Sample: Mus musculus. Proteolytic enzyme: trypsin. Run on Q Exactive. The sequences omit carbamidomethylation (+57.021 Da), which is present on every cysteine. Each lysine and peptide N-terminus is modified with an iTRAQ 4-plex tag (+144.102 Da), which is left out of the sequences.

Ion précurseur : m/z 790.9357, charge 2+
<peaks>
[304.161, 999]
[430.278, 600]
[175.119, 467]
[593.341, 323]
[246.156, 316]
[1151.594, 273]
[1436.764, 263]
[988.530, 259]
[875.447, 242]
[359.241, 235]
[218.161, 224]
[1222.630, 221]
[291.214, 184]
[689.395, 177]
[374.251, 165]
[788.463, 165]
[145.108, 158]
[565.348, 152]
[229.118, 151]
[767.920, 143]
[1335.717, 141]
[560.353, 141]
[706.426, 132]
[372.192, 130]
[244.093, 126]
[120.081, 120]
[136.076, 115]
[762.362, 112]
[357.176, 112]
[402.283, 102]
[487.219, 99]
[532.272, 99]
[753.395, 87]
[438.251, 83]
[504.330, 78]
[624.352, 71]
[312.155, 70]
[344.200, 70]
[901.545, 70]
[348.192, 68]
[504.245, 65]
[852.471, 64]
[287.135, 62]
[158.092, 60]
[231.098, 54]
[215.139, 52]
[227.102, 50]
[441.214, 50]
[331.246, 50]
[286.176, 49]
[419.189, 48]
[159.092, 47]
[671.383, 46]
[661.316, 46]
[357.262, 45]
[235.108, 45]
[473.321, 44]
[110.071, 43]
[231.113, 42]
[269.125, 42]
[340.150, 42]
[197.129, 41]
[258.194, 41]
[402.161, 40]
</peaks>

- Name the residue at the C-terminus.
  Arginine (R).

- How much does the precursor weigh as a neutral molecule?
  Multiplying (m/z − 1.00728) by 2 gives a neutral mass of 1579.857 Da.

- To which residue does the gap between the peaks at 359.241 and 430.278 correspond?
  Gap: 71.037 | Match: alanine (A) | Residue mass: 71.037

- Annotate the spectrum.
  175.12  y(1) +R
304.16  y(2) +E
419.19  y(3) +D
532.27  y(4) +L
661.32  y(5) +E
762.36  y(6) +T
875.45  y(7) +I
988.53  y(8) +I
1151.59  y(9) +Y
1222.63  y(10) +A
1335.72  y(11) +L
246.16  b(1) +T
359.24  b(2) +L
430.28  b(3) +A
593.34  b(4) +Y
706.43  b(5) +I
158.09  y(1)-NH3
287.14  y(2)-NH3
402.16  y(3)-NH3
218.16  a(1)
331.25  a(2)
402.28  a(3)
565.35  a(4)
197.13  int IT-H2O
215.14  int IT
229.12  int LD
231.10  int TE
235.11  int AY
348.19  int LAY
136.08  imm. Y
145.11  tag ion

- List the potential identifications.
    TLAYIITELDER	confident, 99%